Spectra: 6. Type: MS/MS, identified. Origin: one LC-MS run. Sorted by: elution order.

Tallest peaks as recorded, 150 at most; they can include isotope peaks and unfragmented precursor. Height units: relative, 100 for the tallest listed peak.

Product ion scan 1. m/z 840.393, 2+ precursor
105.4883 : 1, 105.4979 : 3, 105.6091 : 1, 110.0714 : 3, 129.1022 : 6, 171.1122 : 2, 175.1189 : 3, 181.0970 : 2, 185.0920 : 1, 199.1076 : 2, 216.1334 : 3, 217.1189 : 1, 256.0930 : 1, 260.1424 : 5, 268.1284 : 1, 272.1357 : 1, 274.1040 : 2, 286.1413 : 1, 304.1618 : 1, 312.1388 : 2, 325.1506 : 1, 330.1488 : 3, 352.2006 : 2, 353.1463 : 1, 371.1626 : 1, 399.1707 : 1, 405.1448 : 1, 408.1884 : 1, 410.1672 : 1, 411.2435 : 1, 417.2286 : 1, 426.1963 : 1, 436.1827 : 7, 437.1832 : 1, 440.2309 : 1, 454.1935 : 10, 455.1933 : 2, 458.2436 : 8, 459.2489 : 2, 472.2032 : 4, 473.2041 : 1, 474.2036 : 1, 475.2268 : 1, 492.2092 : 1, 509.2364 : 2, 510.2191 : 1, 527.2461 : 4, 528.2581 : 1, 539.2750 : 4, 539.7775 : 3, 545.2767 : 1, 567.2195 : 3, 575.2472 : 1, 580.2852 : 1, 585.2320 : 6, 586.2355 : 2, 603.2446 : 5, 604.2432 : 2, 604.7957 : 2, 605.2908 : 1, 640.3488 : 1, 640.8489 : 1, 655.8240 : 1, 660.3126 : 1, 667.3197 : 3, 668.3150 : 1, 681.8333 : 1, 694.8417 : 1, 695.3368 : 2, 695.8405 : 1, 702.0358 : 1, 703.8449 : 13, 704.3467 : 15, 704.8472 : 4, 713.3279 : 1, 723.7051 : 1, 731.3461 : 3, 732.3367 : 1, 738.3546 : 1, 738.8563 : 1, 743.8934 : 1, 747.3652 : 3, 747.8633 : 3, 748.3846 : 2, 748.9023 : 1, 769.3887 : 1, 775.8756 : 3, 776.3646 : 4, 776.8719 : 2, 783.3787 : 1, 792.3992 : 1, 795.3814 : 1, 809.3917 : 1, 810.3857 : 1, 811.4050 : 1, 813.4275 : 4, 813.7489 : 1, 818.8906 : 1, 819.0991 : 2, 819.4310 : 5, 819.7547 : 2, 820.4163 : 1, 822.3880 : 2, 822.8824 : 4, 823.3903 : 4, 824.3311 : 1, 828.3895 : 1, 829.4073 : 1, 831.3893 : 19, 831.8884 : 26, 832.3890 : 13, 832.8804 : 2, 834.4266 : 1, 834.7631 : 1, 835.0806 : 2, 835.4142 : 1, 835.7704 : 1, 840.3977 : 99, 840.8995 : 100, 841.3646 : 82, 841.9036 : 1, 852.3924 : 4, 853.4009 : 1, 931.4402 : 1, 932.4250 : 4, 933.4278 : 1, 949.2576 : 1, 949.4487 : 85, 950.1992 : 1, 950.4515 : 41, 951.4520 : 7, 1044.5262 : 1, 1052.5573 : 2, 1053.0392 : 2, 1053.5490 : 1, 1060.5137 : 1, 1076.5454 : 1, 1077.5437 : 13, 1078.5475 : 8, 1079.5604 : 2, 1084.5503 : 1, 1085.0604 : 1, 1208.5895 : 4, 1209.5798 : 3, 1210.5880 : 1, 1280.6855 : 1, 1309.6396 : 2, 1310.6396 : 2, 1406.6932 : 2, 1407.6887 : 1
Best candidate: EGSPTMKPGQSYQNR
Estimated probability: 99%
Alternative assignments: -
Annotated peaks:
y1 175.12
y3 417.23
y4 580.29
y5 667.32
y6 795.38
y7 852.39
y8 949.45
y8++ 475.23
y9 1077.54
y9++ 539.28
y10 1208.59
y10++ 604.80
y11 1309.64
y12 1406.69
y12++ 703.84
y13++ 747.37
y14++ 775.88
b3 274.10
b4 371.16
b5 472.20
b6 603.24
b7 731.35
b8 828.39
y2-NH3 272.14
y8-H2O 931.44
y8-NH3 932.43
y9-NH3 1060.51
y12-H2O++ 694.84
y12-NH3++ 695.34
y13-H2O++ 738.35
b3-H2O 256.09
b4-H2O 353.15
b5-H2O 454.19
b6-H2O 585.23
b7-H2O 713.33
b8-H2O 810.39
a6 575.25
precursor-H2O++ 831.39
precursor-NH3++ 831.89
precursor++ 840.40
int(PT-CO) 171.11
int(PT-H2O) 181.10
int(SP) 185.09
int(PT) 199.11
int(MK) 260.14
int(SPT-H2O) 268.13
int(SPT) 286.14
int(PTM-H2O) 312.14
int(PTM) 330.15
int(GQSY) 436.18
int(PTMK) 458.24
int(GQSY) isotope 437.18
b5-H2O isotope 455.19
int(PTMK) isotope 459.25
b5 isotope 473.20
y9++ isotope 539.78
b6-H2O isotope 586.24
b6 isotope 604.24
y12-NH3++ isotope 695.84
y12++ isotope 704.35
y12++ 2nd isotope 704.85
y13-H2O++ isotope 738.86
y13++ isotope 747.86
precursor-NH3++ isotope 832.39
precursor++ isotope 840.90
y7 isotope 853.40
y8-NH3 isotope 933.43
y8 isotope 950.45
y8 2nd isotope 951.45
y9 isotope 1078.55
y9 2nd isotope 1079.56
y11 isotope 1310.64
y12 isotope 1407.69

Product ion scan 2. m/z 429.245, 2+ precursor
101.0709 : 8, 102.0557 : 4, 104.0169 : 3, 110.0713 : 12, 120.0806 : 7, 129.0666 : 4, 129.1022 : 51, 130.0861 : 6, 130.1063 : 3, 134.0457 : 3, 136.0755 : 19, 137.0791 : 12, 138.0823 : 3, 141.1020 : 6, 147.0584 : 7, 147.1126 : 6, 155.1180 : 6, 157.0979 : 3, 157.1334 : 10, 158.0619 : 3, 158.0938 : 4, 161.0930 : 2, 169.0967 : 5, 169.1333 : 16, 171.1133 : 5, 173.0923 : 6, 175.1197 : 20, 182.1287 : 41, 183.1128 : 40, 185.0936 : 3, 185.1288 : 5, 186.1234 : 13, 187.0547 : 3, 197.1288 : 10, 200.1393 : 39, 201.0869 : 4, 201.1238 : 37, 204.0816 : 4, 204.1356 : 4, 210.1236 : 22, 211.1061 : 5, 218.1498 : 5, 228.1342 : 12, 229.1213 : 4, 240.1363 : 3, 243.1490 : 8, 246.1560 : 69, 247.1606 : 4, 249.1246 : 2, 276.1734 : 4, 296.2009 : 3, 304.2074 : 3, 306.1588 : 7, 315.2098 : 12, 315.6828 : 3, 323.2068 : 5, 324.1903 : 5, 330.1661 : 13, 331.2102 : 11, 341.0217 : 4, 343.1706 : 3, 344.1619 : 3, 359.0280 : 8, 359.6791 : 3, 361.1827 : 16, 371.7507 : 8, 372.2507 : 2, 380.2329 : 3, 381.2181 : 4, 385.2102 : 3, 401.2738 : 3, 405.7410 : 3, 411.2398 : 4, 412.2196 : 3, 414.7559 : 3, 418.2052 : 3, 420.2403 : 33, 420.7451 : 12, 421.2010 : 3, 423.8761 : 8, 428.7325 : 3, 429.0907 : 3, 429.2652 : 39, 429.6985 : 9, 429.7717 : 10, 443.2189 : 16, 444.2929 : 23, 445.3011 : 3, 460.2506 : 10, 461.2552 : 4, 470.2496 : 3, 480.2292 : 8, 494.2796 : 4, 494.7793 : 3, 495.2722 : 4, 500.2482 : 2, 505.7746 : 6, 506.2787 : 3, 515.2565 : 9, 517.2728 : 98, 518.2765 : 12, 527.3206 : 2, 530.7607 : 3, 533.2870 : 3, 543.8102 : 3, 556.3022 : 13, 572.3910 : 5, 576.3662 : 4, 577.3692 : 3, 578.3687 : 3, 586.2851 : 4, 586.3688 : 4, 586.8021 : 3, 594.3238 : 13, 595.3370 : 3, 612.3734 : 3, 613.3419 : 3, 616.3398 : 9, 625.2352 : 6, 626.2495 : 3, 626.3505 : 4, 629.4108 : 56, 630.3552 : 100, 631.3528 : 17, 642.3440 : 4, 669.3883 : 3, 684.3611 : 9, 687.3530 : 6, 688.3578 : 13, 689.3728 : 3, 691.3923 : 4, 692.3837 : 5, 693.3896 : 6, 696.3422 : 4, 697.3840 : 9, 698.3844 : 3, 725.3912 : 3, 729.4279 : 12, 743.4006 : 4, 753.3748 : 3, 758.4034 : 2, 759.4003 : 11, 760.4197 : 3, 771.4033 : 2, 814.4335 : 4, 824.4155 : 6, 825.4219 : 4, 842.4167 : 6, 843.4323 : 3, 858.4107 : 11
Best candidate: QVIGVDAR
Estimated probability: 99%
Alternative assignments: -
Annotated peaks:
y1 175.12
y2 246.16
y3 361.18
y4 460.25
y5 517.27
y6 630.36
y6++ 315.68
y7 729.43
b2 228.13
y1-NH3 158.09
y3-H2O 343.17
y5-NH3 500.25
b2-H2O 210.12
b2-NH3 211.11
b3-H2O 323.21
b3-NH3 324.19
b4-H2O 380.23
b4-NH3 381.22
b6-H2O 594.32
a1 101.07
a2 200.14
precursor-H2O++ 420.24
int(GV-CO) 129.10
int(GV) 157.10
int(IG) 171.11
int(IGVD) 385.21
int(GV-CO) isotope 130.11
y2 isotope 247.16
precursor-H2O++ isotope 420.75
y4 isotope 461.26
y5 isotope 518.28
y6 isotope 631.35
Probably mixed in: DIGKIGVR, charge 2, m/z 429.26; its peaks: y3 331.21, y4 444.29, b5 527.32, y5 572.39, y6 629.41

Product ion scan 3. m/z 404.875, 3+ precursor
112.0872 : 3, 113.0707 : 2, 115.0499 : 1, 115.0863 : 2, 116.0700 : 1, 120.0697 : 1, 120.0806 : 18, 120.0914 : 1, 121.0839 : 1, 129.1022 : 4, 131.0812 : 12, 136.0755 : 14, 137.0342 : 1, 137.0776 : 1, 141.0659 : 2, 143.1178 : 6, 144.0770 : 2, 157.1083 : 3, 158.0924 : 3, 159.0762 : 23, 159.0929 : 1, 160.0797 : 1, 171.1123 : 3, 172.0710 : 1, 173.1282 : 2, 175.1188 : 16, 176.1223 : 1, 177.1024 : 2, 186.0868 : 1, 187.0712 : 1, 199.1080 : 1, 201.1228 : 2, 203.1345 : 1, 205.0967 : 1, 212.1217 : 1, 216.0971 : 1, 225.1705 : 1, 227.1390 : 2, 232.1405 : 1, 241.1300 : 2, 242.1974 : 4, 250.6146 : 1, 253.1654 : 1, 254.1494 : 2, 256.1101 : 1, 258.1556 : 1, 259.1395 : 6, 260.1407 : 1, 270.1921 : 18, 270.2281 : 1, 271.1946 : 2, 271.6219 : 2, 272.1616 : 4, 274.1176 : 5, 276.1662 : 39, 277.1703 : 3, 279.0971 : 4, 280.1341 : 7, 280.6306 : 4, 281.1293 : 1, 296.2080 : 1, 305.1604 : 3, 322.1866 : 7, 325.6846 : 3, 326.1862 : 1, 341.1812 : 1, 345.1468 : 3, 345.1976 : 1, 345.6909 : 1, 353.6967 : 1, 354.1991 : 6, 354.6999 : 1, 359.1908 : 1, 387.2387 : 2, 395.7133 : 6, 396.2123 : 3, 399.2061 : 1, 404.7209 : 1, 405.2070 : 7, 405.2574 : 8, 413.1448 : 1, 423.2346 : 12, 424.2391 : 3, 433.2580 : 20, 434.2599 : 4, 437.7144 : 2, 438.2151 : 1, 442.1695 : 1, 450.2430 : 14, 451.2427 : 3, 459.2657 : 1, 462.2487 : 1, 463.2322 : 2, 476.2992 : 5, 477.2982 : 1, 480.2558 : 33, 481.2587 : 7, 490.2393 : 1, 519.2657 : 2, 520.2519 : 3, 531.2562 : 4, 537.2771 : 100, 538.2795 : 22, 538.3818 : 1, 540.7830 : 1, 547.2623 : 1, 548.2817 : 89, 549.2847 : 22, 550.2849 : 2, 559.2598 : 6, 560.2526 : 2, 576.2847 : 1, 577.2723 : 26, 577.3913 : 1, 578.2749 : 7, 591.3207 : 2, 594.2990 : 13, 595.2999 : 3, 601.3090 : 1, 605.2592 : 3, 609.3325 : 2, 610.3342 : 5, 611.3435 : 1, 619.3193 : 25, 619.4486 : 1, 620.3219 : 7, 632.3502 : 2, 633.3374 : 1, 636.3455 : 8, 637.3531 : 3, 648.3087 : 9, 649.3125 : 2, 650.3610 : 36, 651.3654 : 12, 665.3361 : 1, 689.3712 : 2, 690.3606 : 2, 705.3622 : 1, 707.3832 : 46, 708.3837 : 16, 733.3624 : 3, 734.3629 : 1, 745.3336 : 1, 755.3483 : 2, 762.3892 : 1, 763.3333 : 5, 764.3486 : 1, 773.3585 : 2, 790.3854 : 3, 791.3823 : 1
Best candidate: RLYDANGFTR
Estimated probability: 99%
Alternative assignments: -
Annotated peaks:
y1 175.12
y2 276.17
y3 423.23
y3++ 212.12
y4 480.26
y5 594.30
y6 665.34
b2 270.19
b3 433.26
b4 548.28
b5 619.32
b6 733.36
b7 790.39
y1-H2O 157.11
y1-NH3 158.09
y2-H2O 258.16
y2-NH3 259.14
y4-H2O 462.25
y4-NH3 463.23
y5-H2O 576.28
y5-NH3 577.27
y6-NH3 648.31
y7-NH3 763.33
b2-NH3 253.17
b4-NH3 531.26
b5-H2O 601.31
b7-NH3 773.36
a2 242.20
a5 591.32
a6 705.36
a7 762.39
int(NG-CO) 144.08
int(NG) 172.07
int(GF-CO) 177.10
int(AN) 186.09
int(DA) 187.07
int(GF) 205.10
int(YD) 279.10
imm(R-NH3) 112.09
imm(F) 120.08
imm(Y) 136.08
imm(F) isotope 121.08
imm(Y) isotope 137.08
y1 isotope 176.12
y2-NH3 isotope 260.14
b2 isotope 271.19
y2 isotope 277.17
y3 isotope 424.24
b3 isotope 434.26
y4 isotope 481.26
b4 isotope 549.28
b4 2nd isotope 550.28
y5-NH3 isotope 578.27
y5 isotope 595.30
b5 isotope 620.32
y6-NH3 isotope 649.31
b6 isotope 734.36
b7 isotope 791.38
Probably mixed in: TGLSQFR, charge 2, m/z 404.72; its peaks: b2 159.08, b3 272.16, y2 322.19, b4 359.19, y3 450.24, y4 537.28, y5 650.36, y6 707.38

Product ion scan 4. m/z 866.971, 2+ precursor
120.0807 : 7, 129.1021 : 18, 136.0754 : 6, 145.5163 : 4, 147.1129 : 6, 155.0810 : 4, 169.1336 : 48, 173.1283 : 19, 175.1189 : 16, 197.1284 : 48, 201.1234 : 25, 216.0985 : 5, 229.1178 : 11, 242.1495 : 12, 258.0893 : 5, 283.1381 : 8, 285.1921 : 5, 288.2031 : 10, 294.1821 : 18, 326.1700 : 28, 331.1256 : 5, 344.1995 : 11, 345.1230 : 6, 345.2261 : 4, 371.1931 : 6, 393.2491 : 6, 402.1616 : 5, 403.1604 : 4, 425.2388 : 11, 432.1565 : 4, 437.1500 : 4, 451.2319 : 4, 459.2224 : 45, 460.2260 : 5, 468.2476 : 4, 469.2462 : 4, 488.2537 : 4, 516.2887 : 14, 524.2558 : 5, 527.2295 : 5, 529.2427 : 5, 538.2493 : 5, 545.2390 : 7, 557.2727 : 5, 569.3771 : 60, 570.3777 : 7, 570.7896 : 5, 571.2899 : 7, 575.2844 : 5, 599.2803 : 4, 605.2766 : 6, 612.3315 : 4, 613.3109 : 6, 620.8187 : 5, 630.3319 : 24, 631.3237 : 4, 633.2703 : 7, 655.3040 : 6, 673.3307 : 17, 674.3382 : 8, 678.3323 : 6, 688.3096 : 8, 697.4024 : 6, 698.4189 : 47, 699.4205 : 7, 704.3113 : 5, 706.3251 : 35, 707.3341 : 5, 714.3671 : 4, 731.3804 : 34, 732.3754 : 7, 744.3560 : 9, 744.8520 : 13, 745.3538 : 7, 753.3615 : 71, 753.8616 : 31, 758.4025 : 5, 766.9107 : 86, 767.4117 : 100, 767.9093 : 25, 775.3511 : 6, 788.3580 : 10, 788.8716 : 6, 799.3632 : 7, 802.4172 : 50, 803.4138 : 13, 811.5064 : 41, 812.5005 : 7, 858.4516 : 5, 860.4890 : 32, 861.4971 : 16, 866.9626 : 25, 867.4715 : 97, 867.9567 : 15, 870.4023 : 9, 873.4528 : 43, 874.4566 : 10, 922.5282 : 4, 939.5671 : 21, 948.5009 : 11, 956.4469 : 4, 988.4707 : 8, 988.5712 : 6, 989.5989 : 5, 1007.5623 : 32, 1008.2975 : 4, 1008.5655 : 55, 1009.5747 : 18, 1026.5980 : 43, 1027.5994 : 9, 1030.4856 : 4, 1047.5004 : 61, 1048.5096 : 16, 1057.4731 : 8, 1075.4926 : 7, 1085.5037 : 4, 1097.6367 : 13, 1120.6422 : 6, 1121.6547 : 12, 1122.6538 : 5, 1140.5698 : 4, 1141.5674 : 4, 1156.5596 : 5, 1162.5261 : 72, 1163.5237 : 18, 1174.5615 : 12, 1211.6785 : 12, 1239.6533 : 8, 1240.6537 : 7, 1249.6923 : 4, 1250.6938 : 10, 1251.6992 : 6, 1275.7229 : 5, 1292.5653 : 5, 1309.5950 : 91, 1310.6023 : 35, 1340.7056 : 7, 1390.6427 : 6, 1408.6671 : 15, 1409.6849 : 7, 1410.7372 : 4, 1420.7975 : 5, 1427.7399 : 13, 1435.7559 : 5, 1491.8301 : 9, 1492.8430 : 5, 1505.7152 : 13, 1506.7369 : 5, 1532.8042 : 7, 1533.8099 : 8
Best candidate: SLPGCSSLKPGELAVFK
Estimated probability: 99%
Alternative assignments: -
Annotated peaks:
y1 147.11
y2 294.18
y3 393.25
y8 860.49
y9 988.57
y12 1275.72
y14 1435.76
y15 1532.80
y15++ 766.91
b2 201.12
b6 545.24
b9 873.45
b12 1156.56
b14 1340.71
y1-H2O 129.10
y15-NH3++ 758.40
b6-H2O 527.23
a2 173.13
precursor-NH3++ 858.45
imm(F) 120.08
y15++ isotope 767.41
y15++ 2nd isotope 767.91
y8 isotope 861.50
b9 isotope 874.46
y15 isotope 1533.81

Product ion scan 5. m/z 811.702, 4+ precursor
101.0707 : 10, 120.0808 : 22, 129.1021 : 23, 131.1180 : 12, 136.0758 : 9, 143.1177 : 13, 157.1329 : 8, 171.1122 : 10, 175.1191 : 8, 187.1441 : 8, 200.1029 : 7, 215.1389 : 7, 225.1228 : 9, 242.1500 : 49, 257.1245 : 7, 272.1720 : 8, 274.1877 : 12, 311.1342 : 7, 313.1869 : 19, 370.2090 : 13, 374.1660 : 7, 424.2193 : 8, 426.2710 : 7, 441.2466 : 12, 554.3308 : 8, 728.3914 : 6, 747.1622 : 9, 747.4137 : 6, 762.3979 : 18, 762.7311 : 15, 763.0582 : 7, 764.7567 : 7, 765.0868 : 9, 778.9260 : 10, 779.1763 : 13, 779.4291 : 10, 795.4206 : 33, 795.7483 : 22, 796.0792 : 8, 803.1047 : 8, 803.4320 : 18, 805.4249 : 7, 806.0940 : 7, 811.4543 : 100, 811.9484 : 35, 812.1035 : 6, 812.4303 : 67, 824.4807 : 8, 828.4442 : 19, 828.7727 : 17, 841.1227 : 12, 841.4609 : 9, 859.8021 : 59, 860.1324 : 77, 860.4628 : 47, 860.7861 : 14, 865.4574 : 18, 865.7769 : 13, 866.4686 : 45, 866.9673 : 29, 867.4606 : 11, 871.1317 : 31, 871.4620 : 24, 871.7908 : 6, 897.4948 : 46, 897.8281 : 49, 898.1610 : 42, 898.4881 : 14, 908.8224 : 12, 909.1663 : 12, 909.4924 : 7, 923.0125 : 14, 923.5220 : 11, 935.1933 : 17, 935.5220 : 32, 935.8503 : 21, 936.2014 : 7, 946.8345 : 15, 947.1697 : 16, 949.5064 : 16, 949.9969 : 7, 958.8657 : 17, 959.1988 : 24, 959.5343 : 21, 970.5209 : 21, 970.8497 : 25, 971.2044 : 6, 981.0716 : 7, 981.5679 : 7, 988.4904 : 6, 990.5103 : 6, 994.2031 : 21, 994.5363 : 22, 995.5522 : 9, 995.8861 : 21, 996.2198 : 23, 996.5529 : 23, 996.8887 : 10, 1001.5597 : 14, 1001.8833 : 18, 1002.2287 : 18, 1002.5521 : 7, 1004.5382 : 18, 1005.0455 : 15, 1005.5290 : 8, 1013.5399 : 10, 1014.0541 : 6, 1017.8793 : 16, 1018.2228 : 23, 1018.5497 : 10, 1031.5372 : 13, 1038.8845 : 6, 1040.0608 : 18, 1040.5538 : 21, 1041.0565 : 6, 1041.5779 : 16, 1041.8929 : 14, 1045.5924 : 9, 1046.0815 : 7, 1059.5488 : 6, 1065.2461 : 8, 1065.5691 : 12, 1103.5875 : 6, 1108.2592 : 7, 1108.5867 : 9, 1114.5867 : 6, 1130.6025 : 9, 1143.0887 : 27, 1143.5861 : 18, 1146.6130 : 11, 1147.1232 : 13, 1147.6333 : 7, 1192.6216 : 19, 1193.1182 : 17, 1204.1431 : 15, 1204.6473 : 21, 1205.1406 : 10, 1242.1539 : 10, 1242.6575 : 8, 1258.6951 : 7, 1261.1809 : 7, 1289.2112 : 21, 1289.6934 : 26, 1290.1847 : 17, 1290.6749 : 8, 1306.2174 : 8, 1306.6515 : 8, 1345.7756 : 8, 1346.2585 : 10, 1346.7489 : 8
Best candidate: IQQALLGLDSDESVKKNSFAILQGLMRLR
Estimated probability: 90%
Alternative assignments: -
Annotated peaks:
y1 175.12
y17++ 981.07
y18++ 1045.59
y20++ 1146.61
y20+++ 764.76
y21++ 1204.14
y21+++ 803.10
y23++ 1289.21
y23+++ 859.80
y24+++ 897.49
y25+++ 935.19
y26+++ 958.87
y27+++ 1001.56
b2 242.15
b3 370.21
b4 441.25
b5 554.33
b2-NH3 225.12
b4-NH3 424.22
b9-NH3 935.52
int(QAL) 313.19
imm(Q) 101.07
imm(F) 120.08
y20+++ isotope 765.09
y21+++ isotope 803.43
y23+++ isotope 860.13
y23+++ 2nd isotope 860.46
y24+++ isotope 897.83
y24+++ 2nd isotope 898.16
y24+++ 3rd isotope 898.49
y26+++ isotope 959.20
y26+++ 2nd isotope 959.53
y17++ isotope 981.57
y20++ isotope 1147.12
y20++ 2nd isotope 1147.63
y21++ isotope 1204.65
y21++ 2nd isotope 1205.14
Probably mixed in: GIALAYLPAAYAKVGTELEIDVR, charge 3, m/z 811.79; its peaks: b2 171.11, y2 274.19, b5 426.27, y9 1031.54, y10 1130.60, y11 1258.70

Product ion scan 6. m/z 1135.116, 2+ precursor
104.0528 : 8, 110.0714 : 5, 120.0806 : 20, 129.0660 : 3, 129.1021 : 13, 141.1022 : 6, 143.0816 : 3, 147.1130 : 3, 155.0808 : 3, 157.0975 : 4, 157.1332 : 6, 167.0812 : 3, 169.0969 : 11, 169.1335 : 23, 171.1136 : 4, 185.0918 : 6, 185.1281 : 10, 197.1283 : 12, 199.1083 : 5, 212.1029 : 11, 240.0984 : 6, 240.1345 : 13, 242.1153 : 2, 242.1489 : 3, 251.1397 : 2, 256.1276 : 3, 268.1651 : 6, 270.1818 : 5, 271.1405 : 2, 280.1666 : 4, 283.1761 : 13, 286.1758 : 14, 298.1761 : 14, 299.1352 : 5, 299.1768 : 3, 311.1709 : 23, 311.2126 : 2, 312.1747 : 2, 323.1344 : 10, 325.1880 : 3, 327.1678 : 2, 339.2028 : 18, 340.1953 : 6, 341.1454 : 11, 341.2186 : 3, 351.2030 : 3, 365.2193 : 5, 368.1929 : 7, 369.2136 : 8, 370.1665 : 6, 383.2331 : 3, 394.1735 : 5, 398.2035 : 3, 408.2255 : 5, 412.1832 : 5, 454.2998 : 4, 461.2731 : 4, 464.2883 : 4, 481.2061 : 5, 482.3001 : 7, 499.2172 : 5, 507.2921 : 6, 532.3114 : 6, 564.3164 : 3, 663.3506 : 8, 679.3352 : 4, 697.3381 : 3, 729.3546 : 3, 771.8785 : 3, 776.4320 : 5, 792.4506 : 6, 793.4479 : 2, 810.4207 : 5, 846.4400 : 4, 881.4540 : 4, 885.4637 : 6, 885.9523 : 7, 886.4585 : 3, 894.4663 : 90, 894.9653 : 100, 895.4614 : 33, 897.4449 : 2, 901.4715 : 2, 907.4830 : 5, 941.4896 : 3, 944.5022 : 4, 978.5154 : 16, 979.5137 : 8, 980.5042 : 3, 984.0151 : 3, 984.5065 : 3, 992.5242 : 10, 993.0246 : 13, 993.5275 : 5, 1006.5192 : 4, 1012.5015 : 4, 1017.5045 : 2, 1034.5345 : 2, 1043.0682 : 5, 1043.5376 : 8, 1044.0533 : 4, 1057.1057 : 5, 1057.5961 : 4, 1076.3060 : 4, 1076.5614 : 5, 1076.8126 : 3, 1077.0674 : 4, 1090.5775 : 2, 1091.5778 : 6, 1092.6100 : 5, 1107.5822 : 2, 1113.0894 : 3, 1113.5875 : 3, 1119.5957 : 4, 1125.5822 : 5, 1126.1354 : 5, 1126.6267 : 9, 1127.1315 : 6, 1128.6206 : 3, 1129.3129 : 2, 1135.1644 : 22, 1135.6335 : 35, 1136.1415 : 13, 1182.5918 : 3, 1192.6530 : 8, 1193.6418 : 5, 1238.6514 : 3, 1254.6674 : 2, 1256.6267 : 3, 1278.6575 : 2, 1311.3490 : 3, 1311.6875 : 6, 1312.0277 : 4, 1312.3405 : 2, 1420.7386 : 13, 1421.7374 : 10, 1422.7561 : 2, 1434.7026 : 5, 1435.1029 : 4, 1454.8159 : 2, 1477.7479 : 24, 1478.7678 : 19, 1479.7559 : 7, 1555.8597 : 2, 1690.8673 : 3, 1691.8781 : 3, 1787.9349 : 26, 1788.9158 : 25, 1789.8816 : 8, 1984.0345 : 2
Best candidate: AITPVPGGVGPMTIAMLMANTVK
Estimated probability: 99%
Alternative assignments: -
Annotated peaks:
y1 147.11
y4 461.27
y5 532.31
y6 663.35
y7 776.43
y8 907.48
y9 978.52
y10 1091.58
y11 1192.65
y13 1420.74
y14 1477.75
y17 1690.87
y18 1787.93
y18++ 894.47
y20 1984.03
y20++ 992.52
y21++ 1043.07
b2 185.13
b3 286.18
b4 383.23
b5 482.30
b9 792.45
y1-H2O 129.10
y18-H2O++ 885.46
y18-NH3++ 885.95
y20-NH3++ 984.02
y21-NH3++ 1034.53
y22-H2O++ 1090.58
b3-H2O 268.17
b4-H2O 365.22
b5-H2O 464.29
a2 157.13
a5 454.30
int(PGG) 212.10
int(GGVG) 271.14
int(TPV-H2O) 280.17
int(TPV) 298.18
int(VPGG) 311.17
int(PVPG) 351.20
int(PGGVG) 368.19
int(PVPGG) 408.23
int(PVPGGV) 507.29
imm(M) 104.05
int(TPV) isotope 299.18
int(VPGG) isotope 312.17
b9 isotope 793.45
y18-NH3++ isotope 886.46
y18++ isotope 894.97
y18++ 2nd isotope 895.46
y9 isotope 979.51
y20++ isotope 993.02
y20++ 2nd isotope 993.53
y13 isotope 1421.74
y17 isotope 1691.88

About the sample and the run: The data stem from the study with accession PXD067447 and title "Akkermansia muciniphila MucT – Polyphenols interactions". The sample was obtained from Akkermansia muciniphila ATCC BAA-835. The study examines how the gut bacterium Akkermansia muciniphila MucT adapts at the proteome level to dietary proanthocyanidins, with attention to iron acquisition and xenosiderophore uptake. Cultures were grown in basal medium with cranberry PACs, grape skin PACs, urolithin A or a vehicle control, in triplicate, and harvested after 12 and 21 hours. Experimental condition: strain: MucT (ATCC BAA-835); material: cells; medium: basal medium; treatment: vehicle control; time: 21 h. Proteolytic enzyme: trypsin. Instrument = Orbitrap Exploris 480; fragmentation = HCD.